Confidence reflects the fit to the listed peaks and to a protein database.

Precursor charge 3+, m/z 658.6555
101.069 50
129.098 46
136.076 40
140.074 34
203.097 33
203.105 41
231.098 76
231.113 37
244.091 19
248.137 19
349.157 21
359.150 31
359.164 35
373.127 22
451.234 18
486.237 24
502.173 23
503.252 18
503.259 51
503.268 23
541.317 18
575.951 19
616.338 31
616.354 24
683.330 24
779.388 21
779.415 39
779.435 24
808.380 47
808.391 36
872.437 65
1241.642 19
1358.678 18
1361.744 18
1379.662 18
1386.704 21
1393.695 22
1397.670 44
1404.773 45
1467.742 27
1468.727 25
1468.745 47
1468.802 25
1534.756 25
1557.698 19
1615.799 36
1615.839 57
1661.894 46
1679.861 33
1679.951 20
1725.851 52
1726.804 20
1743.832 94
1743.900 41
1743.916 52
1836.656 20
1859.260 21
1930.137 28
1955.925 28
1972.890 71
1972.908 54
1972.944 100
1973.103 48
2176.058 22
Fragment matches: {"503.259": "y5+", "616.338": "y6+ +I", "779.415": "y7+ +Y", "1397.670": "y12+", "1468.727": "y13+ +A", "1615.799": "y14+ +F", "808.391": "y14++", "1743.832": "y15+ +Q", "872.437": "y15++", "231.098": "b2+ +TE", "359.150": "b3+ +Q", "244.091": "y3-NH3+", "486.237": "y5-NH3+", "1379.662": "y12-H2O+", "1679.861": "y15-CH4SO+", "1725.851": "y15-H2O+", "1726.804": "y15-NH3+", "203.105": "a2+", "101.069": "Imm-Q", "136.076": "Imm-Y"}
Ranked matches:
  TEQFASM(ox)RDLYIKNGQG: fairly high, 90%
Monoisotopic mass: 1972.9313 Da; Precursor mass error: +6.8 ppm; Matched intensity: 37%; Bond coverage: 7 of 16; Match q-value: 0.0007; Order not shown by the fragments: T1-E2, S6-L10, K13-G17

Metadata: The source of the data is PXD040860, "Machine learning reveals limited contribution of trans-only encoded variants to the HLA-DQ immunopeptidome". The sample derives from Homo sapiens. Sample conditions: run type: fraction series; strain: IHW09063; material: HLA-homozygous B lymphoblastoid cells; medium: RPMI with 15% fetal bovine serum and sodium pyruvate; extract: HLA-DQ-bound peptides (SPVL3 antibody affinity eluate); fraction: RP-HPLC fraction 21. Take into account that no protease digestion was applied to these peptides. These spectra were measured on TripleTOF 5600.